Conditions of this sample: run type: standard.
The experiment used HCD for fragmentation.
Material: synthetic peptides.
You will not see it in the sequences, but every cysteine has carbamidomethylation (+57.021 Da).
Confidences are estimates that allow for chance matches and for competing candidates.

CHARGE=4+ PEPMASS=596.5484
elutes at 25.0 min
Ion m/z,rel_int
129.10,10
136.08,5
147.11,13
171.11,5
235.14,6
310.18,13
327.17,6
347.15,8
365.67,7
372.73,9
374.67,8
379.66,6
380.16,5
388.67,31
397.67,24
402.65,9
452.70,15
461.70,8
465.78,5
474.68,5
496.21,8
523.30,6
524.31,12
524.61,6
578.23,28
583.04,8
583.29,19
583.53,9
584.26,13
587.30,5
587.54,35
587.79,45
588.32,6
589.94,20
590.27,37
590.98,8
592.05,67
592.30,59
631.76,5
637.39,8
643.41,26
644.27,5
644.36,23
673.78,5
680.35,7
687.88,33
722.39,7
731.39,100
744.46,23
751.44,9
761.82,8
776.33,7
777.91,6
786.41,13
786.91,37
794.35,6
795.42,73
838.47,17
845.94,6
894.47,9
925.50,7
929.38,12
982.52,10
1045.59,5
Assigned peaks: 129.10 = y1-H2O, 147.11 = y1, 171.11 = int(AV), 327.17 = int(QPT), 347.15 = b6²⁺, 372.73 = y7²⁺, 388.67 = b7-H2O²⁺, 397.67 = b7²⁺, 452.70 = b8-H2O²⁺, 461.70 = b8²⁺, 465.78 = y9²⁺, 496.21 = b9-H2O²⁺, 523.30 = y10²⁺, 578.23 = b5-H2O, 592.05 = p-H2O⁴⁺, 592.30 = p-NH3⁴⁺, 643.41 = y6, 644.36 = y12²⁺, 687.88 = y13²⁺, 722.39 = y14-H2O²⁺, 731.39 = y14²⁺, 744.46 = y7, 761.82 = b14-H2O²⁺, 776.33 = b7-H2O, 786.41 = y15-H2O²⁺, 786.91 = y15-NH3²⁺, 794.35 = b7, 795.42 = y15²⁺, 845.94 = y16²⁺, 894.47 = y17²⁺, 1045.59 = y10
Putative peptide: ENHSQPTQSSLEDSVTPTKAVK (confident, 99%)
Mods: none
Calculated mass: 2382.1663 Da
Precursor mass error: -0.8 ppm
Neutral mass: 2382.164 Da
Order not shown by the fragments: E1-Q5, L11-E12, S14-V15, P17-V21